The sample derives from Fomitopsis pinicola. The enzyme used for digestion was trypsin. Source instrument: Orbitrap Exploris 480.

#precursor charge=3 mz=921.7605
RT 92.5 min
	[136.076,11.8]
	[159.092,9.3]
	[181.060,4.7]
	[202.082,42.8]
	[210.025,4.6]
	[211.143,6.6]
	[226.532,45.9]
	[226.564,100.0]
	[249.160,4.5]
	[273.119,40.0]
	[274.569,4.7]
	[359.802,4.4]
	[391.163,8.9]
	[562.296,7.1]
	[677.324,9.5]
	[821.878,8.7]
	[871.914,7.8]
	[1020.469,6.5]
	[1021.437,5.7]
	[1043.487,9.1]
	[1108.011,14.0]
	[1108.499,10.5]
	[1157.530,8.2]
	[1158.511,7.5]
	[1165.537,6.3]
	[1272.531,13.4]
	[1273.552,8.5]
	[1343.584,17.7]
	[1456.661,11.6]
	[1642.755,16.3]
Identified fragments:
562.296,y5
677.324,y6
1020.469,y9
1157.530,y10
1272.531,y11
1343.584,y12
1456.661,y13
1642.755,y14
821.878,y14²⁺
1043.487,y18²⁺
1108.011,y19²⁺
202.082,b2
273.119,b3
136.076,Imm-Y
159.092,Imm-W
Assignment: SNAYLEGTWVWLADHDLDDSAQTR
Confidence: 99%
Formula: C121H175N33O42
Theoretical neutral mass: 2762.2572 Da
Mass error: +0.9 ppm
Protein match: Rhamnogalacturonase A/B/Epimerase-like pectate lyase domain-containing protein (FOMPIDRAFT_68535, S8G7F5)
Location: 541-564